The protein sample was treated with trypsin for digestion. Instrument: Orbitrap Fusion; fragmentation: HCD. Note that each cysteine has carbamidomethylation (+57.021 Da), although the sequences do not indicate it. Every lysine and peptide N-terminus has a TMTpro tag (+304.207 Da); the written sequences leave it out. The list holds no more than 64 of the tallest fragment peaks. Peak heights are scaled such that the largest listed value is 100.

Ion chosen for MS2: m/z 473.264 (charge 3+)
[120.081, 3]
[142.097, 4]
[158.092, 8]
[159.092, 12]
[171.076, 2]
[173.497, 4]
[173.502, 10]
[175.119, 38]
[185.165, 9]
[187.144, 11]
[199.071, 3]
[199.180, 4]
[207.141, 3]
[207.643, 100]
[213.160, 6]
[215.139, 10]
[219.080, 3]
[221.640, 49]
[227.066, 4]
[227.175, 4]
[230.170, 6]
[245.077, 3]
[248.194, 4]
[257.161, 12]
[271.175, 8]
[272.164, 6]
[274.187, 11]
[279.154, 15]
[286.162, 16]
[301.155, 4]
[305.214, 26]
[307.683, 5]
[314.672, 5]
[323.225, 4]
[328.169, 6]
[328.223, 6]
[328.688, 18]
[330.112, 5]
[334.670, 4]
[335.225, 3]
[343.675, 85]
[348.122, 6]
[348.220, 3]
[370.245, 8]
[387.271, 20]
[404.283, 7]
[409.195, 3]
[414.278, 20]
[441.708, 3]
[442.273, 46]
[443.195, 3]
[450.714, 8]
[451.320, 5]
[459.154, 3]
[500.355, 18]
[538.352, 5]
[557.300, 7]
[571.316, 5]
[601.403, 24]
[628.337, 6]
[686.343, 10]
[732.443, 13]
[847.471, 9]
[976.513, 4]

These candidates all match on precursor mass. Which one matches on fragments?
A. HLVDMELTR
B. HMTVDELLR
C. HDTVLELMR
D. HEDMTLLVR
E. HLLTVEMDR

Answer: D

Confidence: secure, 99%
Marked peaks: 175.119 y1 +R; 274.187 y2 +V; 387.271 y3 +L; 500.355 y4 +L; 601.403 y5 +T; 732.443 y6 +M; 847.471 y7 +D; 976.513 y8 +E; 442.273 b1 +H; 221.640 b1^2+; 571.316 b2 +E; 286.162 b2^2+; 686.343 b3 +D; 343.675 b3^2+; 409.195 b4^2+ +M; 158.092 y1-NH3; 257.161 y2-NH3; 370.245 y3-NH3; 334.670 b3-H2O^2+; 450.714 b5-H2O^2+; 414.278 a1; 185.165 internal-LV-CO; 187.144 internal-TL-CO; 199.180 internal-LL-CO; 213.160 internal-LV; 215.139 internal-TL; 227.066 internal-ED-H2O; 227.175 internal-LL; 245.077 internal-ED; 328.223 internal-TLL; 330.112 internal-DMT-H2O; 348.122 internal-DMT; 305.214 intact tag